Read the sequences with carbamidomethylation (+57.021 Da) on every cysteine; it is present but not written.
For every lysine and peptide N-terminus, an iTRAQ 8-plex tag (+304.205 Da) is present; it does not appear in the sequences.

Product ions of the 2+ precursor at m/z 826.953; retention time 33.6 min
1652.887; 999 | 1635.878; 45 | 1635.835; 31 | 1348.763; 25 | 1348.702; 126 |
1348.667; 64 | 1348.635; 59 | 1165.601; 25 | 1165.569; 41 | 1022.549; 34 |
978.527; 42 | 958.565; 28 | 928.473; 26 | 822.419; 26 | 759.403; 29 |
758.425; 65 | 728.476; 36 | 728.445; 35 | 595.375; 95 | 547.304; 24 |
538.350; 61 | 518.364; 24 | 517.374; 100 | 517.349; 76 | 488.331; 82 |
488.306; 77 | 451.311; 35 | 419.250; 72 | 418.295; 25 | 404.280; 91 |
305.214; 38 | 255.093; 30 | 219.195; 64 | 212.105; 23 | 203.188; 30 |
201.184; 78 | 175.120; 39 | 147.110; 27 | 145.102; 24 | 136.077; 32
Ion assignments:
1652.89 p
488.31 y4
419.25 b1
978.53 y8
1165.57 b7
175.12 y1
822.42 b4
547.30 b2
Suggested sequence: NQQFVEDILSR
Reliability: probable
Could also be: none in contention
Elemental formula: C65[13C]7H117N20[15N]O23 | Share of listed intensity explained: 46% | Order not shown by the fragments: V5-D7, I8-S10

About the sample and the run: Sample: Arachis hypogaea. Conditions of this sample: run type: fraction series; material: shell; extract: high-pH reversed-phase peptide fraction; itraq channels: mixed treatment conditions. The peptides come from proteins digested with trypsin. The experiment used TripleTOF 5600 as its mass spectrometer.